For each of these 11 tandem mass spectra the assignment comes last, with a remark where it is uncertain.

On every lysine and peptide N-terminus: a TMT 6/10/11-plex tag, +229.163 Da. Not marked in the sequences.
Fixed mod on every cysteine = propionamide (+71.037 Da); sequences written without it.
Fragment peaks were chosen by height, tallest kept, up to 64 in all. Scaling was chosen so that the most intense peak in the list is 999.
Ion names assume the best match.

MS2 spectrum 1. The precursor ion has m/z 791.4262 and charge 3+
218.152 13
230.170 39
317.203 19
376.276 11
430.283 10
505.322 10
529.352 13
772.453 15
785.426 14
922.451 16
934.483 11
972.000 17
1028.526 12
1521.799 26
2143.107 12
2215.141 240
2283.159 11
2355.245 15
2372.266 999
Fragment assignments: 376.276 (y1 +K), 505.322 (y2 +E), 922.451 (y11(2+)), 972.000 (y12(2+) +V), 1028.526 (y13(2+) +L), 317.203 (b1 +S), 430.283 (b2 +L), 529.352 (b3 +V), 934.483 (b12(2+)), 785.426 (precursor-18(3+)), 2372.266 (precursor), 230.170 (intact tag)
Best hit: SLVCSGFEKEEEEK - 90%
Modified residues: only the fixed ones; Chemical formula: C95[13C]12H173N20[15N]3O34S; Protein match: Cx9C motif-containing protein 4 (Cmc4, Q61908); Precursor neutral mass: 2371.257 Da

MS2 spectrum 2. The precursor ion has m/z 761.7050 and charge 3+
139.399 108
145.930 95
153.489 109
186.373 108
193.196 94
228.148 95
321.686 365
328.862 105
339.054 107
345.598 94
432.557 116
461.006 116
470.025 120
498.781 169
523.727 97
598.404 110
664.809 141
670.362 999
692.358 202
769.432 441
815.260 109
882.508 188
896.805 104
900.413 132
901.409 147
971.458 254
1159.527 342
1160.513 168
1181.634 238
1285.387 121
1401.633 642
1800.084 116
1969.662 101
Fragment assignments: 900.413 (y7), 971.458 (y8 +A), 1159.527 (y10 +GM), 1401.633 (y12 +NQ), 670.362 (b4), 769.432 (b5 +V), 882.508 (b6 +I), 498.781 (b7(2+) +N), 1181.634 (b9 +QG), 692.358 (b11(2+) +MA)
Best hit: AMTHVINQGMAMYWGTSR - 90%
Modified residues: only the fixed ones; Chemical formula: C96[13C]4H156N27[15N]O27S3; Precursor neutral mass: 2282.093 Da

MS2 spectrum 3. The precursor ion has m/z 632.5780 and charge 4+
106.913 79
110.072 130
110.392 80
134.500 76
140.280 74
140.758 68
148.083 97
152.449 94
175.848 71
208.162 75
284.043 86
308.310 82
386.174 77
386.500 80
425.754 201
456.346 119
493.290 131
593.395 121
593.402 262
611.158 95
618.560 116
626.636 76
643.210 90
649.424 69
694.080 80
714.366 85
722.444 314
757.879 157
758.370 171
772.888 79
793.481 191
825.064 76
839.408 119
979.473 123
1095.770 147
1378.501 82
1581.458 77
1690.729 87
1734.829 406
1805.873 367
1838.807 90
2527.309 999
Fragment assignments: 722.444 (y4), 793.481 (y5 +A), 1734.829 (b11), 1805.873 (b12 +A)
Best hit: FGCFQWYYPELAAQFK - 60% or anything else - 40%
Precursor neutral mass: 2526.283 Da

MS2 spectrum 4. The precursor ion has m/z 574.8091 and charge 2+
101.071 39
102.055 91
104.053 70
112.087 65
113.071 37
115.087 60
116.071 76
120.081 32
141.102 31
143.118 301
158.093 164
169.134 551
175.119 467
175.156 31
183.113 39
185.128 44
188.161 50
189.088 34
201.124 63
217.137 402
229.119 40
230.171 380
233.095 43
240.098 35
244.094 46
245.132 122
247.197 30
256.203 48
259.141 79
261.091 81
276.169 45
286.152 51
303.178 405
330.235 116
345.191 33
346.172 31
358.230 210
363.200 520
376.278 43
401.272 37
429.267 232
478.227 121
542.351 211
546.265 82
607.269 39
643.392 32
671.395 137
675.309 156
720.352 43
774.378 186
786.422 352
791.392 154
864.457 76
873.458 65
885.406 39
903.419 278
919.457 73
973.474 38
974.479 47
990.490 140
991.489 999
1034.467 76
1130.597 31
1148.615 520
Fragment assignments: 175.119 (y1 +R), 276.169 (y2 +T), 363.200 (y3 +S), 478.227 (y4 +D), 607.269 (y5 +E), 720.352 (y6 +L), 791.392 (y7 +A), 358.230 (b1 +Q), 429.267 (b2 +A), 542.351 (b3 +L), 671.395 (b4 +E), 786.422 (b5 +D), 873.458 (b6 +S), 158.093 (y1-17), 259.141 (y2-17), 345.191 (y3-18), 346.172 (y3-17), 330.235 (a1), 401.272 (a2), 1148.615 (precursor), 101.071 (immonium Q), 102.055 (immonium E), 112.087 (immonium R-17), 230.171 (intact tag)
Best hit: QALEDSTR - 99%
Modified residues: only the fixed ones; Chemical formula: C44[13C]4H82N13[15N]O18; Protein match: Calmin (Clmn, Q8C5W0); Precursor neutral mass: 1147.604 Da

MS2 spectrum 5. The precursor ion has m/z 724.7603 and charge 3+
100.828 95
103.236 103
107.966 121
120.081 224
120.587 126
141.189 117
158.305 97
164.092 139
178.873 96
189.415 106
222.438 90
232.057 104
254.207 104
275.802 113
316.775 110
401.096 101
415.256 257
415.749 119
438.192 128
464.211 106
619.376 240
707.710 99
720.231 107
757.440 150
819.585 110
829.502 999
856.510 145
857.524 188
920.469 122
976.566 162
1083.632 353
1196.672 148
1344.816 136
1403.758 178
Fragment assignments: 619.376 (y3 +NEK), 829.502 (y5 +PI), 415.256 (y5(2+)), 976.566 (y6 +F), 757.440 (b5), 856.510 (b6 +V), 1083.632 (b9 +LGG), 120.081 (immonium F)
Best hit: IEGDLVLGGLFPINEK - 90%
Modified residues: only the fixed ones; Chemical formula: C95[13C]8H168N20[15N]2O28; Protein match: Metabotropic glutamate receptor 3 (Grm3, Q9QYS2); Precursor neutral mass: 2171.259 Da

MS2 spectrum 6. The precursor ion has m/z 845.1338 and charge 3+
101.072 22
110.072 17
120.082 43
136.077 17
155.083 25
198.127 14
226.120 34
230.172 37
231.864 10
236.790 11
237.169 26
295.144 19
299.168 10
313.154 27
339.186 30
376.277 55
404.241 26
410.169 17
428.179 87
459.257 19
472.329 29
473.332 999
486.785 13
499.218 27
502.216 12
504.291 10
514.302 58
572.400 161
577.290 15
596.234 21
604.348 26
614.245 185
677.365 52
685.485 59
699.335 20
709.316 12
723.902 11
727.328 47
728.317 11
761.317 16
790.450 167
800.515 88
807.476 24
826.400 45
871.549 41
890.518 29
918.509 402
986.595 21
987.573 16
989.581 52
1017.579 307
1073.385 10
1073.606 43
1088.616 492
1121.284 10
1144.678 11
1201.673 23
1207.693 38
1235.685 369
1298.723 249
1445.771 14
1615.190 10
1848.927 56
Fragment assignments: 376.277 (y1 +K), 473.332 (y2 +P), 237.169 (y2(2+)), 572.400 (y3 +V), 685.485 (y4 +L), 800.515 (y5 +D), 871.549 (y6 +A), 1073.606 (y8 +SD), 1201.673 (y10 +GA), 1298.723 (y11 +P), 514.302 (b2 +FH), 677.365 (b3 +Y), 339.186 (b3(2+)), 790.450 (b4 +L), 918.509 (b5 +Q), 1017.579 (b6 +V), 1088.616 (b7 +A), 1235.685 (b8 +F), 1848.927 (b15), 890.518 (a5), 989.581 (a6), 1207.693 (a8), 155.083 (internal PG), 226.120 (internal PGA), 313.154 (internal PGAS), 428.179 (internal PGASD), 499.218 (internal PGASDA), 101.072 (immonium Q), 110.072 (immonium H), 120.082 (immonium F), 136.077 (immonium Y), 230.172 (intact tag)
Best hit: FHYLQVAFPGASDADLVPK - 99%
Modified residues: only the fixed ones; Chemical formula: C114[13C]8H183N25[15N]2O31; Protein match: ArfGAP with dual PH domains 1 (Adap1, E9PY16); Precursor neutral mass: 2532.380 Da

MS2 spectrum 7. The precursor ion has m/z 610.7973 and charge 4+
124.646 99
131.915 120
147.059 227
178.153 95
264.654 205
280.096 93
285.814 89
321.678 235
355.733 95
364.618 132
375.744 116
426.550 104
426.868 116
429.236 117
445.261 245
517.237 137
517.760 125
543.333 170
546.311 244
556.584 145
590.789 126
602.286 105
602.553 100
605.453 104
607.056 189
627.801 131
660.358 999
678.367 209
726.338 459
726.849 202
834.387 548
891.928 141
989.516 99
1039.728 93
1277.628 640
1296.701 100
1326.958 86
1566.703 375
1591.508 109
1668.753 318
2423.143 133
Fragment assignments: 590.789 (y9(2+)), 1277.628 (y10 +P), 426.550 (y10(3+)), 726.338 (y11(2+) +C), 1566.703 (y12 +D), 834.387 (y13(2+) +T), 556.584 (y13(3+)), 445.261 (b2 +SQ), 546.311 (b3 +T), 660.358 (b4 +N), 989.516 (b7 +LTD)
Best hit: SQTNLTDCPFHDQPHLMR - 90%
Modified residues: only the fixed ones; Chemical formula: C101[13C]4H163N30[15N]O32S2; Protein match: Cystatin-C (Cst3, P21460); Precursor neutral mass: 2439.160 Da

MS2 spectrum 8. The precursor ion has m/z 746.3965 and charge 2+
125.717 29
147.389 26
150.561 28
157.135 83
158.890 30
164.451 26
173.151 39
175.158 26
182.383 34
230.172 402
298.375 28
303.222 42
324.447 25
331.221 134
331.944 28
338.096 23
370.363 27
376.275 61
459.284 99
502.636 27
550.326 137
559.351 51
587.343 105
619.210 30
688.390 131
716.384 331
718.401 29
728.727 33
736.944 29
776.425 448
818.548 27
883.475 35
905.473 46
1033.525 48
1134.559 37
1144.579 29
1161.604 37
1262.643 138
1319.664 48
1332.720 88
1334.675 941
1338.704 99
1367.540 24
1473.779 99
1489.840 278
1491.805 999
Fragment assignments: 376.275 (y1 +K), 550.326 (y2 +C), 776.425 (y4 +PE), 905.473 (y5 +E), 1033.525 (y6 +Q), 1161.604 (y7 +Q), 331.221 (b1 +T), 459.284 (b2 +Q), 587.343 (b3 +Q), 716.384 (b4 +E), 303.222 (a1), 559.351 (a3), 688.390 (a4), 1491.805 (precursor), 230.172 (intact tag)
Best hit: TQQEPECK - 99%
Modified residues: only the fixed ones; Chemical formula: C57[13C]8H108N14[15N]2O21S; Protein match: Erythrocyte membrane protein band 4.1 like 3 (Epb41l3, A0A5F8MPE1); Precursor neutral mass: 1490.778 Da

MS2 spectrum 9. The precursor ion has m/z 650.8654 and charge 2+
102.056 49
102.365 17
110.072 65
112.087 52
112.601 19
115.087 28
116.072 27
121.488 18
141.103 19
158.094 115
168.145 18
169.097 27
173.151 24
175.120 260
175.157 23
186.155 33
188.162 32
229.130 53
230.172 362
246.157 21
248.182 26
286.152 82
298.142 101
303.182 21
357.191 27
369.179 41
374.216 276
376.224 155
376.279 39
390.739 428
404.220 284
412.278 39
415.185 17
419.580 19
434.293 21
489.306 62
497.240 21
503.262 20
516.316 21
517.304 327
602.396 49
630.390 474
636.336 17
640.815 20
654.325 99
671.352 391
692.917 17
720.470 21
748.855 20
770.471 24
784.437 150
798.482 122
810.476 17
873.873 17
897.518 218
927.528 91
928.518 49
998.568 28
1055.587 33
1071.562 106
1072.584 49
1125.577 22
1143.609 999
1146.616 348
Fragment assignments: 175.120 (y1 +R), 246.157 (y2 +A), 303.182 (y3 +G), 374.216 (y4 +A), 503.262 (y5 +E), 671.352 (y7 +PA), 784.437 (y8 +L), 897.518 (y9 +L), 404.220 (b1 +C), 517.304 (b2 +L), 630.390 (b3 +L), 798.482 (b5 +PA), 927.528 (b6 +E), 998.568 (b7 +A), 1055.587 (b8 +G), 158.094 (y1-17), 229.130 (y2-17), 286.152 (y3-17), 357.191 (y4-17), 654.325 (y7-17), 376.224 (a1), 489.306 (a2), 602.396 (a3), 141.103 (internal PA-28), 169.097 (internal PA), 298.142 (internal PAE), 369.179 (internal PAEA), 497.240 (internal PAEAGA), 102.056 (immonium E), 112.087 (immonium R-17), 230.172 (intact tag)
Best hit: CLLPAEAGAR - 99%
Modified residues: only the fixed ones; Chemical formula: C53[13C]4H98N15[15N]O16S; Protein match: Guanine nucleotide-binding protein subunit alpha-12 (Gna12, P27600); Precursor neutral mass: 1299.716 Da

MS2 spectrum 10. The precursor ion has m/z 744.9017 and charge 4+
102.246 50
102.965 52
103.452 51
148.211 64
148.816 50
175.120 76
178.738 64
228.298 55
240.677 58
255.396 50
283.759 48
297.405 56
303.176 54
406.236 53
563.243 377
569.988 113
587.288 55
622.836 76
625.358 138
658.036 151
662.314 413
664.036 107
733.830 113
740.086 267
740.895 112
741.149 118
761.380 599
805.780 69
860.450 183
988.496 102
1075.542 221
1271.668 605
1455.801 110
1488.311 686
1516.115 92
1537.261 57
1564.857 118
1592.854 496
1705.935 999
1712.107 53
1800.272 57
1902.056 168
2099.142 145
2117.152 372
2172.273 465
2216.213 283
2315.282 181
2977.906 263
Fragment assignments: 175.120 (y1 +R), 563.243 (y5), 662.314 (y6 +V), 761.380 (y7 +V), 860.450 (y8 +V), 1075.542 (y10 +SQ), 1271.668 (y12 +PV), 1455.801 (b9), 1592.854 (b10 +H), 1705.935 (b11 +L), 1902.056 (b13 +PV), 2117.152 (b15 +SQ), 2216.213 (b16 +V), 2315.282 (b17 +V), 2099.142 (b15-18), 1564.857 (a10)
Best hit: DAGFLSYKDHLPVSQVVVGDTDR - 90%
Modified residues: only the fixed ones; Chemical formula: C127[13C]8H212N32[15N]2O41; Protein match: Contactin-associated protein-like 2 (Cntnap2, Q9CPW0); Precursor neutral mass: 2975.578 Da

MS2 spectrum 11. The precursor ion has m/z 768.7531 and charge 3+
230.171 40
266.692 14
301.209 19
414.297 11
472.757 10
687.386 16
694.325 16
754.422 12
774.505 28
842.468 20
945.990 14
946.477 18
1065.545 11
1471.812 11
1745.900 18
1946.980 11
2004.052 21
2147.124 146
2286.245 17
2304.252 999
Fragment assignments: 266.692 (y2(2+) +RK), 774.505 (y4 +LE), 945.990 (y16(2+)), 2004.052 (y17 +L), 301.209 (b1 +A), 414.297 (b2 +L), 687.386 (b5 +GSE), 2304.252 (precursor), 230.171 (intact tag)
Best hit: ALGSEGEAAATEVDLERK - 90%
Modified residues: only the fixed ones; Chemical formula: C92[13C]8H168N24[15N]2O35; Protein match: STE20-like serine/threonine-protein kinase (Slk, O54988); Precursor neutral mass: 2303.237 Da

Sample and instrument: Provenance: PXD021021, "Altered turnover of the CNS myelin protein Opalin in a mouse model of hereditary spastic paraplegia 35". The origin of the sample is Mus musculus. The study asks how loss of fatty acid 2-hydroxylase (FA2H), the cause of spastic paraplegia 35, changes the protein make-up of central nervous system myelin. Brain myelin from wild-type and FA2H knockout mice aged 6, 13 and 17 months was compared by TMT-labelled quantitative proteomics. Enzyme used for proteolysis: trypsin. These spectra were measured on LTQ Orbitrap Velos. The software merged each recognised isotope cluster into one peak at charge 1.